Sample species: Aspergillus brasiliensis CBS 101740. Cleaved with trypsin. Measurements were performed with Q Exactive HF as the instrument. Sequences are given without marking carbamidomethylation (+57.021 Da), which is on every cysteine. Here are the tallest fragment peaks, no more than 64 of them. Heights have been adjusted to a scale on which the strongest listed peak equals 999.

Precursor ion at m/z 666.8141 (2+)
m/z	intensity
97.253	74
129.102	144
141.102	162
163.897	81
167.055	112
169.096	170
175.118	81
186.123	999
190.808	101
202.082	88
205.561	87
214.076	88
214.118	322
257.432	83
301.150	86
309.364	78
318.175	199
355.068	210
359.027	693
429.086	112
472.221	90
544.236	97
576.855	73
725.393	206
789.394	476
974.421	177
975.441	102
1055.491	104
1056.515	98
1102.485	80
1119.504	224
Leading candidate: NVSNEPM(+15.99)QVNGK
Reliability: 0.90
PTMs: oxidation on M7; Chemical formula: C53H89N17O21S; Theoretical neutral mass: 1331.6140 Da; Intensity explained: 53%; Cleavages seen: 4 of 11; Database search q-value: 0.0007; Protein's organism: Aspergillus brasiliensis; Observed mass: 1331.614 Da; Order not fixed by the main ion series: N1-V2, N4-E5, P6-V9, N10-K12
Identified fragments: 129.102 is y1-H2O; 186.123 is a2; 202.082 is internal SN; 214.118 is b2; 301.150 is b3; 318.175 is y3; 472.221 is internal PM(+15.99)QV; 544.236 is b5; 725.393 is y7-CH4SO; 789.394 is y7; 1102.485 is y10-NH3; 1119.504 is y10